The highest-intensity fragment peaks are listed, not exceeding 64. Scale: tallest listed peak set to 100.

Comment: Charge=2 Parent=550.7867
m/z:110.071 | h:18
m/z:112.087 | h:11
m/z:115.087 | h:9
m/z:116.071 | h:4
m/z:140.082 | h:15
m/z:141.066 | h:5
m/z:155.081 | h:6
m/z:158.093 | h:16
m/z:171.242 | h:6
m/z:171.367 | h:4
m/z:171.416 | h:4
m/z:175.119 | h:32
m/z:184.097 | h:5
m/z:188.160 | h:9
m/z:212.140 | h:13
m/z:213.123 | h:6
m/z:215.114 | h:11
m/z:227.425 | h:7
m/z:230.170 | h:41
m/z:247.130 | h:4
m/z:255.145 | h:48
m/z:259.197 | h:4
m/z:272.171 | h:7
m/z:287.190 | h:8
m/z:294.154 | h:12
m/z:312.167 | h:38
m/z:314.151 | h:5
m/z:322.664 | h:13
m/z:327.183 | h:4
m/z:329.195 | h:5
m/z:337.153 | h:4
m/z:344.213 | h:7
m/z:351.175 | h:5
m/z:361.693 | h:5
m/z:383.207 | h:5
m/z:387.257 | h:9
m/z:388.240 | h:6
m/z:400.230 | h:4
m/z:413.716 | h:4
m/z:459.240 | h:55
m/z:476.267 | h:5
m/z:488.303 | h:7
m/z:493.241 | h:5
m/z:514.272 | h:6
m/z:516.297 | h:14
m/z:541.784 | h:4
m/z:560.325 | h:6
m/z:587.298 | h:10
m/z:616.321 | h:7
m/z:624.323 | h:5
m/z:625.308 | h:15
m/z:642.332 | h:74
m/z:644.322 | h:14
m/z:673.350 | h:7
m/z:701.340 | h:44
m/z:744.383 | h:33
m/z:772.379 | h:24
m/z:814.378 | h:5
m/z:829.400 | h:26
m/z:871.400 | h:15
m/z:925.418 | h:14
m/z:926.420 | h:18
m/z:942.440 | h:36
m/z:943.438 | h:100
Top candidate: (+229.16)-GGDQGGAGPR - confident, 99%
Mods: a TMT 6/10/11-plex tag on the N-terminus | Formula: C41[13C]4H74N15[15N]O16 | Calculated monoisotopic mass: 1099.5573 Da | Explained intensity: 58% | Protein: OTU domain-containing protein 4 (OTUD4, Q01804) | Species: Homo sapiens | Neutral mass: 1099.559 Da | Order not shown by the fragments: none
Annotation:
112.09,imm(R-NH3)
155.08,internal GP
158.09,y1-NH3
175.12,y1
230.17,whole tag
255.15,y2-NH3
259.20,a1
272.17,y2
287.19,b1
312.17,y3-NH3
329.20,y3
344.21,b2
383.21,y4-NH3
400.23,y4
459.24,b3
514.27,y6
541.78,parent-H2O 2+
587.30,b4
616.32,a5
625.31,y7-NH3
642.33,y7
644.32,b5
673.35,a6
701.34,b6
744.38,a7
772.38,b7
814.38,y9
829.40,b8

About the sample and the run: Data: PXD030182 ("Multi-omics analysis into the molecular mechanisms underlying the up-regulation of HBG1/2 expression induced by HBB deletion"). The origin of the sample is Homo sapiens. Recorded for this sample: strain: HUDEP2; material: cells; mixed conditions: wild type and HBB knockout. Proteins were digested with trypsin. Measured on LTQ Orbitrap (HCD).